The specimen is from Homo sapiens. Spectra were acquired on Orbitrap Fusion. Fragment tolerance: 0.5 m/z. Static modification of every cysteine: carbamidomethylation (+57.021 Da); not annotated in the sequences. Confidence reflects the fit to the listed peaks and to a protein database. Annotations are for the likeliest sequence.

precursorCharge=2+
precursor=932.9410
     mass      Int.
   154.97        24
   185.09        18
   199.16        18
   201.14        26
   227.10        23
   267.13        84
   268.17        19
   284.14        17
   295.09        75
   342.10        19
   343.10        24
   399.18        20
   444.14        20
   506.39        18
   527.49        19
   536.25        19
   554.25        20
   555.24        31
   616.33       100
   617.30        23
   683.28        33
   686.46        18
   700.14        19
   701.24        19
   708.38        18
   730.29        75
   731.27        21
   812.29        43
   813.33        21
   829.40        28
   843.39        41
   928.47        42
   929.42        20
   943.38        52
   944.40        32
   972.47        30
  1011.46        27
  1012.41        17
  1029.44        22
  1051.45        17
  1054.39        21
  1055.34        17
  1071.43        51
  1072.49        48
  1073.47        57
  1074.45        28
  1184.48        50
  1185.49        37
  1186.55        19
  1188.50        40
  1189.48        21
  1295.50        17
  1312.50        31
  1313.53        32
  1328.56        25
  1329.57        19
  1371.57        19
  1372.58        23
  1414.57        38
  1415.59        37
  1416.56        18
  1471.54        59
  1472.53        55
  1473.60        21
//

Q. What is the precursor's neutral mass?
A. 1863.867 Da, the result of (m/z minus 1.00728) times 2.

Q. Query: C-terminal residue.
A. Arginine [R].

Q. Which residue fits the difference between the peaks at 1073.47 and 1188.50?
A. The interval measures 115.03 and matches aspartate (D), residue mass 115.03.

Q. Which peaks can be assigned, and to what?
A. 185.09 = y1 +R[+10.0083], 616.33 = y5, 730.29 = y6 +N, 843.39 = y7 +I, 972.47 = y8 +E, 1073.47 = y9 +T, 1188.50 = y10 +D, 1414.57 = y12 +PE, 1471.54 = y13 +G, 295.09 = b2 +FF, 444.14 = y3-H2O, 1328.56 = b12-H2O, 267.13 = a2, 617.30 = y5 13C, 731.27 = y6 13C, 1074.45 = y9 13C, 1189.48 = y10 13C, 1415.59 = y12 13C, 1472.53 = y13 13C

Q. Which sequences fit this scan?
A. FFVGPEDTEINPGNYR[+10.0083]
How sure: 0.99

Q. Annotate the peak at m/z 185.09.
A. The ion at m/z 185.09 is y1, corresponding to the last residue (R), charge 1+.

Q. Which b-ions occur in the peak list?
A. b2.

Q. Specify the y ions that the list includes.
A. y1, y5, y6, y7, y8, y9, y10, y12 and y13.

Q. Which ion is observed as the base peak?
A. The identity of the m/z 616.33 peak is y5: the last 5 residues (PGNYR), charge 1+.